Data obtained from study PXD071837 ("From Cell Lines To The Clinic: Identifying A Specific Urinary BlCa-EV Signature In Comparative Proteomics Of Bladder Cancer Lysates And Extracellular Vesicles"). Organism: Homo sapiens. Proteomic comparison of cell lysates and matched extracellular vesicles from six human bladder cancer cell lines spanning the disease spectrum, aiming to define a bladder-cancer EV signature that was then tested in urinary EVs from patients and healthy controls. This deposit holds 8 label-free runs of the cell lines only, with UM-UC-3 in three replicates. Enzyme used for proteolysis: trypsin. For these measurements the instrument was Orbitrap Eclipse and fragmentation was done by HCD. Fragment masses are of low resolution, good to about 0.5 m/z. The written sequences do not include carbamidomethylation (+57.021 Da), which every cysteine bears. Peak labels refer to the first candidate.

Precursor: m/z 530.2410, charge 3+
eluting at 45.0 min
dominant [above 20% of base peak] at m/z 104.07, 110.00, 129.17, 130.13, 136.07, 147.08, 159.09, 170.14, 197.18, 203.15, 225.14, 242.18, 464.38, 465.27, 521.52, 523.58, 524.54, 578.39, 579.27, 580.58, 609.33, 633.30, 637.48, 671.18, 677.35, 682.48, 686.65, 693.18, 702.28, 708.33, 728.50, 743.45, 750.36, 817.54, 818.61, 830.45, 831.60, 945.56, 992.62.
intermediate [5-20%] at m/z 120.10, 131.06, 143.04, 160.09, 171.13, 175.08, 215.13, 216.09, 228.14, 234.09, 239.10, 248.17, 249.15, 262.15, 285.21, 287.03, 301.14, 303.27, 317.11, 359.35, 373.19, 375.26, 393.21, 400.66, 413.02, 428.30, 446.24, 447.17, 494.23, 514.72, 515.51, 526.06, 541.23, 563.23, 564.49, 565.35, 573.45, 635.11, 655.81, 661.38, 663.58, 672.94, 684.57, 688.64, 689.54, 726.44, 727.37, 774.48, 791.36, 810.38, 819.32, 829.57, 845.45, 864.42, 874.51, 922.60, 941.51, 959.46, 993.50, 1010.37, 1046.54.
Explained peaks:
| m/z | ion |
|---|---|
| 147.08 | y1 |
| 262.15 | y2 |
| 393.21 | y3 |
| 609.33 | y5 |
| 708.33 | y6 |
| 845.45 | y7 |
| 959.46 | y8 |
| 1046.54 | y9 |
| 523.58 | y9(2+) |
| 580.58 | y10(2+) |
| 637.48 | y11(2+) |
| 702.28 | y12(2+) |
| 541.23 | b9(2+) |
| 129.17 | y1-H2O |
| 104.07 | immonium M |
| 110.00 | immonium H |
| 159.09 | immonium W |
Possible sequences:
1) WENLSNHVTDMDK (prob. 99%)
Modifications: none
Monoisotopic mass: 1587.6988 Da
Matched intensity: 22%
Backbone bonds with an ion: 12 of 12
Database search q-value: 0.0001
Source protein: Nesprin-2 (SYNE2, Q8WXH0)
Position in protein: 2581-2593
Precursor neutral mass: 1587.701 Da
Stretches of unproven order: none